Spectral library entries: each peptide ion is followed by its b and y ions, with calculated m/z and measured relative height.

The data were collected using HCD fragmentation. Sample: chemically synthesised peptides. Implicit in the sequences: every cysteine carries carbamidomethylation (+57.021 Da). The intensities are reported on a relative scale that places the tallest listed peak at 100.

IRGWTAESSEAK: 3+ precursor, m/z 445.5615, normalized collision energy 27
147.113 12 y1
217.616 1 y4^2
218.150 33 y2
257.150 4 b4^2
261.132 5 y5^2
270.192 4 b2
307.674 9 b5^2
325.653 1 y6^2
327.214 2 b3
343.193 6 b6^2
347.193 7 y3
361.172 2 y7^2
407.714 2 b7^2
434.225 25 y4
451.230 1 b8^2
513.293 27 b4
521.257 95 y5
611.297 1 y11^2
614.341 55 b5
650.299 100 y6
685.378 47 b6
721.336 35 y7
814.421 9 b7
822.384 2 y8

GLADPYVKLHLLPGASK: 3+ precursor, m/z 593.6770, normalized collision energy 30
147.113 13 y1
171.113 44 b2
234.145 8 y2
242.150 17 b3
305.182 2 y3
357.177 10 b4
362.203 1 y4
411.745 3 y8^2
459.256 43 y5
468.287 2 y9^2
532.335 5 y10^2
547.803 3 b10^2
572.340 15 y6
581.869 8 y11^2
604.345 2 b11^2
663.401 9 y12^2
685.424 7 y7
711.927 100 y13^2
769.440 23 y14^2
804.959 39 y15^2
822.483 11 y8
935.567 7 y9
1063.662 4 y10

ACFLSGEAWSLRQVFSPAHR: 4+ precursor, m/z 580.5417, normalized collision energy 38
175.119 42 y1
232.075 77 b2
240.638 19 y4^2
284.154 3 y5^2
312.178 11 y2
379.143 23 b3
383.215 11 y3
480.268 53 y4
492.228 4 b4
549.302 10 y9^2
567.300 39 y5
605.844 12 y10^2
649.360 76 y11^2
714.368 24 y6
742.399 58 y12^2
765.324 4 b7
777.918 53 y13^2
813.437 8 y7
842.439 7 y14^2
870.950 28 y15^2
914.466 100 y16^2
941.495 9 y8
971.008 11 y17^2

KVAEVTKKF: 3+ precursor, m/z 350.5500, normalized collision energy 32
166.086 29 y1
228.171 6 b2
262.166 8 y4^2
294.181 100 y2
299.208 15 b3
311.700 9 y5^2
411.740 22 y7^2
422.276 36 y3
428.250 16 b4
461.274 10 y8^2
523.324 49 y4
527.319 5 b5
622.392 30 y5
751.435 20 y6
756.461 5 b7
822.472 24 y7

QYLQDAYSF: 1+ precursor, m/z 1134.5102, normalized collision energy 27
292.129 64 b2
405.213 100 b3
533.272 43 b4
648.299 29 b5
719.336 86 b6
843.388 47 y7

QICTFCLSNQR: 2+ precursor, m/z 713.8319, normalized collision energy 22
175.119 9 y1
242.150 39 b2
303.178 10 y2
402.181 12 b3
417.220 20 y3
462.721 3 y7^2
503.228 6 b4
504.252 59 y4
513.245 3 y8^2
593.261 46 y9^2
617.337 38 y5
649.803 3 y10^2
650.297 12 b5
777.367 90 y6
810.327 2 b6
923.411 3 b7
924.436 50 y7
1025.483 50 y8
1185.514 100 y9

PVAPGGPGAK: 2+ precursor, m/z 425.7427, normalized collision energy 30
147.113 17 y1
197.128 66 b2
268.166 29 b3
292.164 10 y7^2
372.224 9 y4
486.267 10 y6
583.320 100 y7
654.357 89 y8
753.425 31 y9

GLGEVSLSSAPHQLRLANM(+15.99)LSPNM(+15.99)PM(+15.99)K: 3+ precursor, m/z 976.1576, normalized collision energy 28
147.113 13 y1
171.113 15 b2
228.134 24 b3
357.177 56 b4
391.201 40 y3
456.245 51 b5
543.277 26 b6
743.393 16 b8
749.332 22 y6
1013.505 100 y17^2
1049.024 26 y18^2
1089.570 21 b21^2
1092.540 50 y19^2
1136.056 95 y20^2
1192.598 49 y21^2
1236.114 95 y22^2
1285.648 29 y23^2

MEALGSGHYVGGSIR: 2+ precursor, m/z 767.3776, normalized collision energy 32
175.119 34 y1
261.090 66 b2
288.203 4 y2
332.127 100 b3
375.235 3 y3
444.738 13 y8^2
445.212 4 b4
473.249 7 y9^2
489.278 46 y5
516.765 8 y10^2
545.275 31 y11^2
588.346 35 y6
589.265 3 b6
601.817 37 y12^2
637.336 61 y13^2
701.857 15 y14^2
751.410 51 y7
888.469 26 y8
945.490 34 y9
1032.522 27 y10
1045.477 8 b10
1089.544 98 y11
1159.520 1 b12
1202.628 20 y12
1246.552 2 b13
1273.665 19 y13
1402.707 3 y14